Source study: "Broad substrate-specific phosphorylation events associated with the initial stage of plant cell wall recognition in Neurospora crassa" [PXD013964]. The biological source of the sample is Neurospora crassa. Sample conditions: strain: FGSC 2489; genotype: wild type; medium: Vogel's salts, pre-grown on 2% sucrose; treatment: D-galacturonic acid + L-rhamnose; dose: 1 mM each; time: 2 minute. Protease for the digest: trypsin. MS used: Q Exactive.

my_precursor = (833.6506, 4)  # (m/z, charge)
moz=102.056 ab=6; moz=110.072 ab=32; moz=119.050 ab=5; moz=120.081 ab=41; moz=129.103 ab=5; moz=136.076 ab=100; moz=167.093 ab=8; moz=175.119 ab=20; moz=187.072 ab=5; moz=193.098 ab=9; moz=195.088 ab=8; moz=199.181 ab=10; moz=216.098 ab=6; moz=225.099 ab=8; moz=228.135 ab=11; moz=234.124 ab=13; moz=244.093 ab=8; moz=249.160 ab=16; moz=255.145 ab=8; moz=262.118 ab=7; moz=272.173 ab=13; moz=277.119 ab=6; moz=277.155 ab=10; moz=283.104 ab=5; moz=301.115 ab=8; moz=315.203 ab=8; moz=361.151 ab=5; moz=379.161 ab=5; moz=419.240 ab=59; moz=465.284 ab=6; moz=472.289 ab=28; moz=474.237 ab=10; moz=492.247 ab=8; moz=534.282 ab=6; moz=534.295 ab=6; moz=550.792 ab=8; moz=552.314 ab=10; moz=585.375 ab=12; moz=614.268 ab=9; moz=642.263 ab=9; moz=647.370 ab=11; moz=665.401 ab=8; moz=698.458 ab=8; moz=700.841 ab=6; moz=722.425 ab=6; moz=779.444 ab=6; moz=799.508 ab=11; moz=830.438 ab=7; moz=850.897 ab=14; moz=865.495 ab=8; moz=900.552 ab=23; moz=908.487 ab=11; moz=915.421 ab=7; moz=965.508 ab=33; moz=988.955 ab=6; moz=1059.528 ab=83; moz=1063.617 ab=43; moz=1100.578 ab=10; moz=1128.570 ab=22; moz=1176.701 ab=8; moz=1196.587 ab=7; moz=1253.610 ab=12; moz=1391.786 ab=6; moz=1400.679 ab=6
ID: LLTHSLGGEGYLNFEGNEFGHPEWLDFPR
Conf.: 0.99
Mods: none
Elemental formula: C154H215N39O45
Theoretical neutral mass: 3330.5734 Da
Precursor error: -0.0 ppm
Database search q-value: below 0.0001
Residues whose order the peaks leave open: L1-H4, L12-N13, G16-E18, P22-D26
Assigned peaks: {"102.056": "imm. E", "110.072": "imm. H", "120.081": "imm. F", "136.076": "imm. Y", "167.093": "internal GH-CO", "175.119": "y1", "187.072": "internal GE", "195.088": "internal GH", "199.181": "a2", "216.098": "internal NE-CO", "225.099": "internal HS", "228.135": "internal LN", "234.124": "internal NF-CO", "244.093": "internal NE", "249.160": "internal YL-CO", "255.145": "y2-NH3", "262.118": "internal NF", "272.173": "y2", "277.119": "internal FE", "277.155": "internal YL", "283.104": "internal EGN-H2O", "301.115": "internal EGN", "419.240": "y3", "465.284": "b4", "552.314": "b5", "665.401": "b6", "700.841": "y11++", "722.425": "b7", "779.444": "b8", "850.897": "y14++", "908.487": "b9", "915.421": "y15++", "965.508": "b10", "988.955": "y16++", "1059.528": "y8", "1100.578": "a11", "1128.570": "b11", "1196.587": "y9", "1253.610": "y10", "1400.679": "y11"}